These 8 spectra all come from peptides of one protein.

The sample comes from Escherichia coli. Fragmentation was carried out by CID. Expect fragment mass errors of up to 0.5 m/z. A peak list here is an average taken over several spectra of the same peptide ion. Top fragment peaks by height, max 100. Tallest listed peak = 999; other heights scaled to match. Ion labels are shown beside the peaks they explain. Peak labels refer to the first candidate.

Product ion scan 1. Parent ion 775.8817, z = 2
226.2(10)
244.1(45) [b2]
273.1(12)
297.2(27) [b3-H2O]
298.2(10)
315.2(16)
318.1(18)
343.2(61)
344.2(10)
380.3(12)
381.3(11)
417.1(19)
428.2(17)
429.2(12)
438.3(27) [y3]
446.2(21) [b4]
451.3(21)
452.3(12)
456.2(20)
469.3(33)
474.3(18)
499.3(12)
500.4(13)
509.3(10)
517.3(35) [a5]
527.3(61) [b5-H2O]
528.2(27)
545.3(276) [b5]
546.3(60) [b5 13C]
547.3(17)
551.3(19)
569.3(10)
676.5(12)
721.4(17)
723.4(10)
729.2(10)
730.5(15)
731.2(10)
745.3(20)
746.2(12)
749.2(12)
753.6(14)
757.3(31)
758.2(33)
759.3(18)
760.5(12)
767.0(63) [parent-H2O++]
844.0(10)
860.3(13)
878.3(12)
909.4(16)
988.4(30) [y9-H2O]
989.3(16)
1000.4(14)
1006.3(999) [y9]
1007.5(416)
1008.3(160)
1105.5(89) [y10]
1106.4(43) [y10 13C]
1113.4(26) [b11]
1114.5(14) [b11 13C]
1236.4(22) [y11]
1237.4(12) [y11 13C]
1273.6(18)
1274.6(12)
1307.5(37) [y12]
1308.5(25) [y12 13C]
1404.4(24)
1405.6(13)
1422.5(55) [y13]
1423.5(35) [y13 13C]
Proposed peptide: KDAMVPMGGLLC[+57.0215]MK (confident)

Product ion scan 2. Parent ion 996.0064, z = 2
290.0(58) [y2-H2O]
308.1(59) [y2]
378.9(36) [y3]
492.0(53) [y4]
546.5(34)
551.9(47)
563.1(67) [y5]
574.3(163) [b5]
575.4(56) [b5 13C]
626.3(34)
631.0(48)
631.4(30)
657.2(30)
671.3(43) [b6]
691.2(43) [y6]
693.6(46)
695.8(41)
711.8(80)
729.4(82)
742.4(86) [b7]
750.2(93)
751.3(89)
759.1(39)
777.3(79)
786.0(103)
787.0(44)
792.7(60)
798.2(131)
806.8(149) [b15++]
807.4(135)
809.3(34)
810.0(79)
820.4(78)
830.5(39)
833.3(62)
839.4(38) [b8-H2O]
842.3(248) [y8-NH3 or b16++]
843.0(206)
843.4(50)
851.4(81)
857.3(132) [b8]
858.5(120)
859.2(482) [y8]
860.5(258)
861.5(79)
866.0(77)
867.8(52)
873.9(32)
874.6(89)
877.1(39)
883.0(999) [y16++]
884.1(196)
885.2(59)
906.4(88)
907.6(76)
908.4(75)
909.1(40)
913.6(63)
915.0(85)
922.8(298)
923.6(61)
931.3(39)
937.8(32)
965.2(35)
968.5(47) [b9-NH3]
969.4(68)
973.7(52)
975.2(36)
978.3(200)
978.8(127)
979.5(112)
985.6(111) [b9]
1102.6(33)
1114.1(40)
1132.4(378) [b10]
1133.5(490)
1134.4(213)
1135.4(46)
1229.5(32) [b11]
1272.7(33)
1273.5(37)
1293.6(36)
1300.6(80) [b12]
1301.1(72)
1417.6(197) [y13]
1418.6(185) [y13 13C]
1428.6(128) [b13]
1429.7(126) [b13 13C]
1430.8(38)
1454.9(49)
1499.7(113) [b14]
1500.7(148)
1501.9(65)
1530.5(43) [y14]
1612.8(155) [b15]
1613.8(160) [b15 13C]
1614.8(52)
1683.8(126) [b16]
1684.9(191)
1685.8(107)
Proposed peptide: LLPHIPADQFPAQALAC[+57.0215]E (confident)

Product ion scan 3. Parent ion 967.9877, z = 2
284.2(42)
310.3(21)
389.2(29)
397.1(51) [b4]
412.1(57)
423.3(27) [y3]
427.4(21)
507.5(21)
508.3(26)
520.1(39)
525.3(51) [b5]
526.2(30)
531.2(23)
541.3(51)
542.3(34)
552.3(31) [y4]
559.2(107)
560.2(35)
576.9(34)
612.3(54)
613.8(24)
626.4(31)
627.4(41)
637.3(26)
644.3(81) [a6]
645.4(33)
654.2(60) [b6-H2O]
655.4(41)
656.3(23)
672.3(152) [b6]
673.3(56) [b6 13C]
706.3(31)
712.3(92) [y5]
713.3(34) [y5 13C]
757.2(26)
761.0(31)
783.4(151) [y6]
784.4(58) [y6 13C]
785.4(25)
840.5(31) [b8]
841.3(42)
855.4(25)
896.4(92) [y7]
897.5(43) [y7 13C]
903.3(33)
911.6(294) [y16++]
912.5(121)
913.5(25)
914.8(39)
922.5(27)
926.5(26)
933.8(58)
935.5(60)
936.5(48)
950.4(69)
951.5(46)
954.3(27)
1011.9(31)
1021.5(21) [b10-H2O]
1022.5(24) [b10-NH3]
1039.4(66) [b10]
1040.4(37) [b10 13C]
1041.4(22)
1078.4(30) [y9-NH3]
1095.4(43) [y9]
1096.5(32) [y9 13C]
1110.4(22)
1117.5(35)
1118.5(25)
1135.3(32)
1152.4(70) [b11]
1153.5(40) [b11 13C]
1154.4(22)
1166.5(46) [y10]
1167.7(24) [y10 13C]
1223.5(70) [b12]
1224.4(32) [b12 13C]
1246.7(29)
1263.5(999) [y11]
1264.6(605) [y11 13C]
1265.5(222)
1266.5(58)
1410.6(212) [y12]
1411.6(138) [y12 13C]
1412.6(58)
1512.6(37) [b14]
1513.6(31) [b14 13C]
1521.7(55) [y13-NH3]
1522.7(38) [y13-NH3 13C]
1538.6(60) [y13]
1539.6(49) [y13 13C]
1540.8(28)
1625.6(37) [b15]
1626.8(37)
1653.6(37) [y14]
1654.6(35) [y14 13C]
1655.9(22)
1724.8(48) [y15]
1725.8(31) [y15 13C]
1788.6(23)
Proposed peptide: IPADQFPAQALAC[+57.0215]ELYK (confident)

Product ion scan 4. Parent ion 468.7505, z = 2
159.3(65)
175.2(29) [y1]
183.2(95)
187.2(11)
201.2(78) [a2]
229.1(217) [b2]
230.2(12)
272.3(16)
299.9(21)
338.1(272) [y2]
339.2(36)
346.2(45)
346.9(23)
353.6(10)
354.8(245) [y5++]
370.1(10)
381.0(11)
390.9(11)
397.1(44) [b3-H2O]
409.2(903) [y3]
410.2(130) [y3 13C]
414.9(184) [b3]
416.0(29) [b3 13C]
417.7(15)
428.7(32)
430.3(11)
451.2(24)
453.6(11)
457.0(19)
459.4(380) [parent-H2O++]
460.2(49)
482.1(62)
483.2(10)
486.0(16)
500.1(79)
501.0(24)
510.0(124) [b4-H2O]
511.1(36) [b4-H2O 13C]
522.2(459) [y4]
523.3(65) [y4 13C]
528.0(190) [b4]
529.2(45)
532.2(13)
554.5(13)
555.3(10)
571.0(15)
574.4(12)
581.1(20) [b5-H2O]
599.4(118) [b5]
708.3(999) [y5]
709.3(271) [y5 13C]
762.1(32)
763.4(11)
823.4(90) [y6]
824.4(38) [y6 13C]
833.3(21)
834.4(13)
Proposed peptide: LDWLAYR (confident)

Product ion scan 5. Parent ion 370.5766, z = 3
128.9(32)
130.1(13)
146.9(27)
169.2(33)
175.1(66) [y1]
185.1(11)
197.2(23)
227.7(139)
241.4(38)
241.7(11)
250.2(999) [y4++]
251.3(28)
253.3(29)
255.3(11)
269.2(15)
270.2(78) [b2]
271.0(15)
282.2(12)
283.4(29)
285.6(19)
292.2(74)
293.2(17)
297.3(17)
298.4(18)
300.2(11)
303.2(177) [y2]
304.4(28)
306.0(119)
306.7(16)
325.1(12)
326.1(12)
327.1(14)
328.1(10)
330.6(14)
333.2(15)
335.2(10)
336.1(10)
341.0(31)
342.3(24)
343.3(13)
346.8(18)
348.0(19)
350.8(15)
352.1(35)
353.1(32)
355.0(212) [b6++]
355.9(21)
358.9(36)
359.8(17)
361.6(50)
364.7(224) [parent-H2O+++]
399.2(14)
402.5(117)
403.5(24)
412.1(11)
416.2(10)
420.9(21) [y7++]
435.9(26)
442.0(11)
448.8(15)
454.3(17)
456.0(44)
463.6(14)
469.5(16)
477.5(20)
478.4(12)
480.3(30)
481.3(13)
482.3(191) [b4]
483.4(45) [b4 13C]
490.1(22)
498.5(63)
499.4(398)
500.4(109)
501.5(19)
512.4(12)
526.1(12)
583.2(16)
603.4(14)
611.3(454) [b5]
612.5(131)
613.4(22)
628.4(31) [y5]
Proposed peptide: IRVIEPVKR (confident)

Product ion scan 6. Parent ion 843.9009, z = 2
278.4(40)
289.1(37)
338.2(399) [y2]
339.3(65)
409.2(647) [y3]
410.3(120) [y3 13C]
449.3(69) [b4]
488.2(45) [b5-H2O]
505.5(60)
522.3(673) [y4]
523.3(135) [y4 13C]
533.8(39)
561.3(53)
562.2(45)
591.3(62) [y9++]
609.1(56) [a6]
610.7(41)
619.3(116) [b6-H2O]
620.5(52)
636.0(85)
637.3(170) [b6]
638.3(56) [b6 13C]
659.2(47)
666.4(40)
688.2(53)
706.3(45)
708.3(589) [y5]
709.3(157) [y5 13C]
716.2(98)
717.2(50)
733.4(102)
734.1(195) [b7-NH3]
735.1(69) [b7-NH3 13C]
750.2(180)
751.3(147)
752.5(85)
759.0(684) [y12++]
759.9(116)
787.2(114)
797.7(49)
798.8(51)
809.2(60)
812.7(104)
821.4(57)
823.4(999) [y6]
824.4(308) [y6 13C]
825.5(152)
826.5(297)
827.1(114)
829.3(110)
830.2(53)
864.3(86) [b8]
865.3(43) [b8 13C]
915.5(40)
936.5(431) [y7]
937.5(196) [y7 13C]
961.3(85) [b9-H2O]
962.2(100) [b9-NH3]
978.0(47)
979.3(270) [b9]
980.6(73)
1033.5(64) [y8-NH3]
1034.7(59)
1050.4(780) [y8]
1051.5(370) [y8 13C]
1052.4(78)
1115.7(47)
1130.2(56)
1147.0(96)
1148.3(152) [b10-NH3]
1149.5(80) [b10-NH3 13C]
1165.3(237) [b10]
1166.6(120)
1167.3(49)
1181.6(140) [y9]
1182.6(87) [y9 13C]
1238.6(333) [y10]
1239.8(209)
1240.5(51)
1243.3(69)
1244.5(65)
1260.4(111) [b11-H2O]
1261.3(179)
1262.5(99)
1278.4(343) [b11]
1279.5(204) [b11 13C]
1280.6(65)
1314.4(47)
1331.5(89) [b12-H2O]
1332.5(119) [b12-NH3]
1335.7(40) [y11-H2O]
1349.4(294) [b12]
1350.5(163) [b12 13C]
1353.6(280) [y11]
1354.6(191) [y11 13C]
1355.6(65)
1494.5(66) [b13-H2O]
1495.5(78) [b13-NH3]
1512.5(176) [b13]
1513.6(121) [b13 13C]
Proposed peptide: GLYDGMNLDWLAYR (confident)

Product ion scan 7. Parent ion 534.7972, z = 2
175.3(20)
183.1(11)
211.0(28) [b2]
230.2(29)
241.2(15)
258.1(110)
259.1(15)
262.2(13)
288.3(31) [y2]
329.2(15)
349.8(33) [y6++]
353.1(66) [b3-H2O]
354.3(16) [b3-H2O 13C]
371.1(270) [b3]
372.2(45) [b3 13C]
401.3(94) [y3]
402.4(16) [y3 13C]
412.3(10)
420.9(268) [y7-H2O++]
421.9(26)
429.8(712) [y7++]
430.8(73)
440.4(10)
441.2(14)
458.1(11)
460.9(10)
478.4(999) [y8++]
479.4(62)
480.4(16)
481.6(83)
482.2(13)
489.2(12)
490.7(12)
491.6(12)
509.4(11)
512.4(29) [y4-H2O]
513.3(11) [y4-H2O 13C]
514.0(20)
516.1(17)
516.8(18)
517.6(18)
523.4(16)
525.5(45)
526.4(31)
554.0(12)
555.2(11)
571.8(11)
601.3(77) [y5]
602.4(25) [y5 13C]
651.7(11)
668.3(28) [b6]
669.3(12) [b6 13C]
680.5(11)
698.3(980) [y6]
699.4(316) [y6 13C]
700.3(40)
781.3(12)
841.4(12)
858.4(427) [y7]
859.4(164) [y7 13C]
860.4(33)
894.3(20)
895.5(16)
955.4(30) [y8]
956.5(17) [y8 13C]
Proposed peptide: LPC[+57.0215]PAELLR (confident)

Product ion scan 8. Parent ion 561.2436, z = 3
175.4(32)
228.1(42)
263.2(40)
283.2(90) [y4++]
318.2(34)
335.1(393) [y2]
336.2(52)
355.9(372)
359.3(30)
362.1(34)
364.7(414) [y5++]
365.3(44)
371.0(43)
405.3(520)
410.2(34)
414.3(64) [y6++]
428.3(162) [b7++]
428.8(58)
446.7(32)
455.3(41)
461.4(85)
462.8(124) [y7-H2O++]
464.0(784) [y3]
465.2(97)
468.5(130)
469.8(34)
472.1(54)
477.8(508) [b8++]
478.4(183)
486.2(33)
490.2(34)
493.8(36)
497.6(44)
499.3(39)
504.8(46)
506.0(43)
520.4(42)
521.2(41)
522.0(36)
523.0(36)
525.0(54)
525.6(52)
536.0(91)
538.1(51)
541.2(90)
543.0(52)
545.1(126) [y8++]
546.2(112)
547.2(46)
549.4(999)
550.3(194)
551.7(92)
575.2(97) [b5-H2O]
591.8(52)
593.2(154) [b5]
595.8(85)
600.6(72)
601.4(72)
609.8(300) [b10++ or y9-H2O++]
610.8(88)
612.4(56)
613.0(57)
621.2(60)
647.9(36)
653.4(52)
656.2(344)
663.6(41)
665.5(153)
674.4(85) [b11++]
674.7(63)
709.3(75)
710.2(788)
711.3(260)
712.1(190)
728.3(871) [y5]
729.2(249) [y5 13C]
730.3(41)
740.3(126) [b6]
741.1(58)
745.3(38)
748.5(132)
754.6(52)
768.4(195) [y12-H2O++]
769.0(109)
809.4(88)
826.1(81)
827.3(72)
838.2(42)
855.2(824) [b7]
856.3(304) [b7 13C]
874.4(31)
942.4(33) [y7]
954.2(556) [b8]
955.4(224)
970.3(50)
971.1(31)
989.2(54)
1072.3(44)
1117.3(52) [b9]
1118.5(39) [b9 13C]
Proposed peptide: KDDSFFDVYTEC[+57.0215]R (confident)

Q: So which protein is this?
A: Tryptophanase (tnaA, P0A853).

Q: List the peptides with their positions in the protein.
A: IRVIEPVKR (13-21), KDAMVPMGGLLCMK (270-283), KDDSFFDVYTECR (283-295), GLYDGMNLDWLAYR (321-334), LDWLAYR (328-334), LLPHIPADQFPAQALACE (367-384), IPADQFPAQALACELYK (371-387), LPCPAELLR (411-419).

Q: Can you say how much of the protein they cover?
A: They cover 17% of the protein, 79 of its 471 residues.